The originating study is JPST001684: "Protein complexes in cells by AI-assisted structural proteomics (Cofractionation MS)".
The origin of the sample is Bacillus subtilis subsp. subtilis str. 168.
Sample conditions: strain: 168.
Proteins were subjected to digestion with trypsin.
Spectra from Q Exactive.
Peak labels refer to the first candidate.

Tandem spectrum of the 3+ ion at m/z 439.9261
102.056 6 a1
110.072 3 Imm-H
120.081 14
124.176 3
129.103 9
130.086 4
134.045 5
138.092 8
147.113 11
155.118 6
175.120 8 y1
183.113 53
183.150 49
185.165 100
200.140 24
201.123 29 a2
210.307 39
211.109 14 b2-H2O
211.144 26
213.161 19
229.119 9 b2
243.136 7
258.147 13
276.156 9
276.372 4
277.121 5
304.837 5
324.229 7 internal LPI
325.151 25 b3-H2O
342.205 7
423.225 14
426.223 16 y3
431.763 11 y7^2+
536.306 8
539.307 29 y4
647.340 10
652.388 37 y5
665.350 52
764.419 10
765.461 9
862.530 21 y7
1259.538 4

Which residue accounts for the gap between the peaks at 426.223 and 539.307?
A residue mass of 113.084, that of leucine or isoleucine (L/I), matches the observed gap of 113.084.

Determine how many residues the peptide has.
Peptide length = 11 residues.

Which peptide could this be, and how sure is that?
EVNLPIIIHNR
ID confidence: 99%

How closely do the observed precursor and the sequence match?
Theory gives m/z 439.9261; the error is then 0.0 ppm.

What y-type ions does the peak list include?
y1, y3, y4, y5 and y7.

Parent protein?
Uncharacterized metal-dependent hydrolase YabD (yabD, P37545), residues 120 to 130.

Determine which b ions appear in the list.
b2.